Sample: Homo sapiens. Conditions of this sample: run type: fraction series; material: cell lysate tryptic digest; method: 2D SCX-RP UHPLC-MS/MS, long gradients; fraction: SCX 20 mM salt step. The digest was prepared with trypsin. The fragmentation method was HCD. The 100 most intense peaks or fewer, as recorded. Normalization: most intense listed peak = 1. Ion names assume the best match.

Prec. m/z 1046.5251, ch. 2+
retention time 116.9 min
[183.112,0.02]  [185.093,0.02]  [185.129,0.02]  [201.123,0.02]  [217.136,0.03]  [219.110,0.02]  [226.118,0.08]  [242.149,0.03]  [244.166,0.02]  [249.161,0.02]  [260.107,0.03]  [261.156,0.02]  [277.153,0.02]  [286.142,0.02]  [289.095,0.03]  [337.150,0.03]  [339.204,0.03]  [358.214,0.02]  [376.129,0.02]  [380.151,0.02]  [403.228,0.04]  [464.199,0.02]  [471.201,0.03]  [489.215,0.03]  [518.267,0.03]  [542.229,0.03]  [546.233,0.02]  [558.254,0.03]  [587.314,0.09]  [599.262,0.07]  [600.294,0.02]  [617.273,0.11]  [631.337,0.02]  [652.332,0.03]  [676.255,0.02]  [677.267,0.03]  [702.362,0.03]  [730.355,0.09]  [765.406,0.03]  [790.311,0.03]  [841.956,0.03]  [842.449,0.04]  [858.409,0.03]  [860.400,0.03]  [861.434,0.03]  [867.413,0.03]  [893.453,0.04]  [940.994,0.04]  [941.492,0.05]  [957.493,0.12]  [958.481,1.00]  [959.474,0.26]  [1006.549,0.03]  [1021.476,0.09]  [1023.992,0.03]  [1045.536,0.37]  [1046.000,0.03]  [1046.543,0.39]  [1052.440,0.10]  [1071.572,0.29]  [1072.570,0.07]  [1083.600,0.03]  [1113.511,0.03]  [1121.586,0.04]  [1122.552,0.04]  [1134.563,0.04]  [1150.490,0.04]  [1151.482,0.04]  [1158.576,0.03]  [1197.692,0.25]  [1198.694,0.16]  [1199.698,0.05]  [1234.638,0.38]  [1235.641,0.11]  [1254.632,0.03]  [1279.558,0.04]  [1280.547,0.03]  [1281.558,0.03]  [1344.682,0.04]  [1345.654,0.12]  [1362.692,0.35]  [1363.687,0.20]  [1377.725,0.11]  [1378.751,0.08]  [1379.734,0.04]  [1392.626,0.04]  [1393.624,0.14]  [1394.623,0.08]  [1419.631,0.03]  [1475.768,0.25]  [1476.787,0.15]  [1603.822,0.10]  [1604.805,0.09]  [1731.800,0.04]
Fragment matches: 185.129 int AI, 242.149 b3, 249.161 int YI-CO, 277.153 int YI, 289.095 int C[+57.0215]GA, 376.129 int ASC[+57.0215]G, 403.228 y3, 471.201 b5-H2O, 489.215 b5, 518.267 y4, 546.233 b6, 599.262 b7-H2O, 617.273 b7, 631.337 y5, 702.362 a8, 730.355 b8, 765.406 y13-NH3++, 858.409 b9, 861.434 y7, 958.481 y8, 1021.476 b10, 1071.572 y9, 1072.570 y9 M+1, 1134.563 b11, 1234.638 y10, 1235.641 y10 M+1, 1344.682 y11-H2O, 1345.654 y11-NH3, 1362.692 y11, 1363.687 y11 M+1, 1475.768 y12, 1603.822 y14
Matches:
- VAASC[+57.0215]GAIQYIPTELDQ[+0.9840]VR - 0.99
Modified residues: carbamidomethylation on C5 and deamidation on Q17
Chemical formula: C90H146N24O31S
Cleavages seen: 12 of 18
Taxon: Homo sapiens